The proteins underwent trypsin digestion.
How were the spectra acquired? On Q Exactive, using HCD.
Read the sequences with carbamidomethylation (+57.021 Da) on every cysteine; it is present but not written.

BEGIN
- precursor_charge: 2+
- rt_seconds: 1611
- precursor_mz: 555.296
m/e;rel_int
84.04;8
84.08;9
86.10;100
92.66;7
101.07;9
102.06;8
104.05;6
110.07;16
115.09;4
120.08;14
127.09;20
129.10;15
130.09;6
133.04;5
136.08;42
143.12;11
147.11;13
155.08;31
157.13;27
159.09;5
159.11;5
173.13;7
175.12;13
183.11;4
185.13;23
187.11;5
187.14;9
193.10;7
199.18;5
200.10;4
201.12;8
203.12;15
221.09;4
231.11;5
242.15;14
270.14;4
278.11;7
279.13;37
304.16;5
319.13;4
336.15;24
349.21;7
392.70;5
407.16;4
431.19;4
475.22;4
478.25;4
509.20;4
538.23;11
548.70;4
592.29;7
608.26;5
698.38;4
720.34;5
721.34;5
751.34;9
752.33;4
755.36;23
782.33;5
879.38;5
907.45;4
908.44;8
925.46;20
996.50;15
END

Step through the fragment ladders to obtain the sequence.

Converting the precursor at m/z 555.296 (2+) to neutral mass gives 1108.577 Da.

The y ladder begins at 19.018 (water plus a proton) and is read from the C-terminus:
y1 147.11: +128.09 = K
y3 349.21: +202.10 = tentatively T + T
y4 478.25: +129.04 = E
y5 592.29: +114.04 = N
y6 755.36: +163.07 = Y
y8 925.46: +170.10 = a gap that could be A + V, or G + L/I
y9 996.50: +71.04 = A
MH+ exceeds the last y ion by 113.08, corresponding to L/I

b series (read from the N-terminus; start 1.007, a proton):
b2 185.13: +184.12 = a gap that could be A + L/I
b3 242.15: +57.02 = G

Across the two ladders, b 242.15 to the complement of y 755.36: 113.08 = L/I

So far the sequence reads LAGLYNE<gap 202.10>K, with masses in place of the unread parts. L is written for L/I.

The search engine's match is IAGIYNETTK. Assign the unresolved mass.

Gap 202.10 -> TT (202.095)
The whole peptide comes to 1108.576 Da, against 1108.577 measured.

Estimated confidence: very high, 99%
Matched peaks:
* 84.04 = immonium E-H2O
* 84.08 = immonium K-NH3
* 86.10 = immonium L/I
* 102.06 = immonium E
* 129.10 = y1-H2O+
* 130.09 = y1-NH3+
* 136.08 = immonium Y
* 147.11 = y1+
* 157.13 = a2+
* 185.13 = b2+
* 242.15 = b3+
* 278.11 = int YN
* 349.21 = y3+
* 407.16 = int YNE
* 478.25 = y4+
* 592.29 = y5+
* 755.36 = y6+
* 907.45 = y8-H2O+
* 908.44 = y8-NH3+
* 925.46 = y8+
* 996.50 = y9+